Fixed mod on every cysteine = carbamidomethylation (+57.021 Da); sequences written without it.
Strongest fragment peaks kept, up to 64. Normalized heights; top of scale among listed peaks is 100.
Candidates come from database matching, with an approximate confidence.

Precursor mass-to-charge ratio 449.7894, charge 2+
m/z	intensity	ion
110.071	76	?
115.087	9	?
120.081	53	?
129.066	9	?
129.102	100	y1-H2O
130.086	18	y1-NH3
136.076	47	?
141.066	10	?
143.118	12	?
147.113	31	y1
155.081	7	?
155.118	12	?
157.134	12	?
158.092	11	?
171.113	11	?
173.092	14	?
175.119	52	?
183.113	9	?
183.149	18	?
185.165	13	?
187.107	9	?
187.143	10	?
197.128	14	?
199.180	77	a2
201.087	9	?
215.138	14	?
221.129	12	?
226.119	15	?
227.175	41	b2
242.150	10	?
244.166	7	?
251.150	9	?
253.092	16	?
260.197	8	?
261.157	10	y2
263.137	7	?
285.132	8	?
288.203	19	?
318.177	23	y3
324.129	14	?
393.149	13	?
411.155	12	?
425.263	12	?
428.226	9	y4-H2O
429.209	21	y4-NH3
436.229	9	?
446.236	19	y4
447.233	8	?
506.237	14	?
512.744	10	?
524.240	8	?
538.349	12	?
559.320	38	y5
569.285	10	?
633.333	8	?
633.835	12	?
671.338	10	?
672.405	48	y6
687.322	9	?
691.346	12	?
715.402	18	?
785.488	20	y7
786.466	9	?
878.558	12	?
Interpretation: ILILQGNK [secure]
PTMs: none; Molecular formula: C41H75N11O11; Calculated monoisotopic mass: 897.5648 Da; Matched intensity: 38%; Cleavages seen: 7 of 7; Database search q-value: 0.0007; Protein match: WD repeat-containing protein 3 (Wdr3, Q8BHB4)

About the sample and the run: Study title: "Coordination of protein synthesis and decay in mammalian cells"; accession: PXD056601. The sample was obtained from Mus musculus. The enzyme used for digestion was trypsin. These are HCD spectra acquired on Orbitrap Exploris 480.